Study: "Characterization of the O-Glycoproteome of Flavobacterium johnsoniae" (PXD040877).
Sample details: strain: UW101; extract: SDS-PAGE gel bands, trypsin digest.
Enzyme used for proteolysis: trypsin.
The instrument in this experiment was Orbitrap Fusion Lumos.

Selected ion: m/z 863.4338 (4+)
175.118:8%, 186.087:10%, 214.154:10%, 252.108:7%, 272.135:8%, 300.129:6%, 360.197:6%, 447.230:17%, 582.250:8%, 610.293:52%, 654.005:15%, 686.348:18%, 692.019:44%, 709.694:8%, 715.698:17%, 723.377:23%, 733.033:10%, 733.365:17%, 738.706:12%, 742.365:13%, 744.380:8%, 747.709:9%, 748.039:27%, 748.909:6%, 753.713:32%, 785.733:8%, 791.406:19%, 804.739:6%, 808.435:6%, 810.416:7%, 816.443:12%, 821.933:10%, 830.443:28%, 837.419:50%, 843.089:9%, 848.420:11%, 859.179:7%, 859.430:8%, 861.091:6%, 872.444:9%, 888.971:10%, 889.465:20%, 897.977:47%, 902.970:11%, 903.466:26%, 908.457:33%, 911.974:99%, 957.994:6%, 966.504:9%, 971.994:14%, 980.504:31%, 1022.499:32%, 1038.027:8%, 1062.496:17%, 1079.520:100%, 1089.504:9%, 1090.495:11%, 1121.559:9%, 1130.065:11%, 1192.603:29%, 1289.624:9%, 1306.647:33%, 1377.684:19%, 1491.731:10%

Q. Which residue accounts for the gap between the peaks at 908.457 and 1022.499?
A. Gap 114.042: asparagine (N), residue mass 114.043.

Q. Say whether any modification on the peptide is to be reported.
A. None.

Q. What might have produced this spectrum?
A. {"QLNEDLRIRLTGSYYHNANLGNANIYSANR": "99%"}

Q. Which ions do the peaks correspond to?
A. y1 (175.118), y3 (360.197), y4 (447.230), y5 (610.293), y6 (723.377), y7 (837.419), y8 (908.457), y9 (1022.499), y10 (1079.520), y11 (1192.603), y12 (1306.647), y13 (1377.684), y14 (1491.731), b13++ (748.909), b14++ (830.443), b15++ (911.974), b16++ (980.504), b16+++ (654.005), b17+++ (692.019), b18+++ (715.698), b19++ (1130.065), b19+++ (753.713), b20+++ (791.406), b21+++ (810.416), b22+++ (848.420), y2-NH3 (272.135), y10-NH3 (1062.496), y12-NH3 (1289.624), b5-H2O (582.250), b14-NH3++ (821.933), b15-H2O++ (902.970), b15-NH3++ (903.466), b16-NH3++ (971.994), b19-NH3++ (1121.559), a2 (214.154), parent-NH3++++ (859.179), NA internal (186.087), HN internal (252.108), NAN internal (300.129), parent-NH3++++ 13C (859.430)

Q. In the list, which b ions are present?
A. b13, b14, b15, b16, b17, b18, b19, b20, b21 and b22.

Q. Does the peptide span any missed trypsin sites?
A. 2 missed: after R7 and R9.

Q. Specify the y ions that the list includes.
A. y1, y3, y4, y5, y6, y7, y8, y9, y10, y11, y12, y13 and y14.